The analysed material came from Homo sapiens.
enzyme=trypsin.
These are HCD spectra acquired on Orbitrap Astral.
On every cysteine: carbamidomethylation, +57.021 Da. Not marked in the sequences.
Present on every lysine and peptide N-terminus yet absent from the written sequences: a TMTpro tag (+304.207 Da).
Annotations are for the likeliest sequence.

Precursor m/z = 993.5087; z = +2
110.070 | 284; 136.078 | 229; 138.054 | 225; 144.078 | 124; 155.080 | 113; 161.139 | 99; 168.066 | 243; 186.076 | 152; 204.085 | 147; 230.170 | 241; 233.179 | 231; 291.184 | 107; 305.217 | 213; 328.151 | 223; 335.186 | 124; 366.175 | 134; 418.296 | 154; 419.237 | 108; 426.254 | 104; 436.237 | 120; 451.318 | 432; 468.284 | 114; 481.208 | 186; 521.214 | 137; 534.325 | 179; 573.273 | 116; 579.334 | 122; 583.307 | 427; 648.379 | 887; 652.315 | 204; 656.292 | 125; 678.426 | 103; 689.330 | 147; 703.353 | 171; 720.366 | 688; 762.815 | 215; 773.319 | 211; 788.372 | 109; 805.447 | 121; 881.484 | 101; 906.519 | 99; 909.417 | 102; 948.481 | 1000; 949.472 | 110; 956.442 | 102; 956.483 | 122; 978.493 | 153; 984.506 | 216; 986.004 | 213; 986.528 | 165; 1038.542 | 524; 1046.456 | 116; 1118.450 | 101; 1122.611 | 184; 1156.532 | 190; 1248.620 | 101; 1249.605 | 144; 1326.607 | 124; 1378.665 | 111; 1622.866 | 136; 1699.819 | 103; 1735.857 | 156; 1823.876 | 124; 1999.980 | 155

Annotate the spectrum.
y(1) +K at 451.318; y(6) at 1038.542; b(1) +Y at 468.284; b(2) +D at 583.307; b(3) +H at 720.366; b(5) +LD at 948.481; precursor-H2O^2+ at 984.506; internal PTE at 328.151; internal DHLD at 481.208; imm(H) at 110.070; imm(Y) at 136.078; cleaved tag at 305.217

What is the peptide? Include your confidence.
YDHLDPTEMEK
Reliability: 0.98

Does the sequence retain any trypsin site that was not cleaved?
Missed sites: 0.

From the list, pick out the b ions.
b1, b2, b3 and b5.

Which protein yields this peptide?
Heat shock 70 kDa protein 4L (HSPA4L, O95757), residues 726 to 736.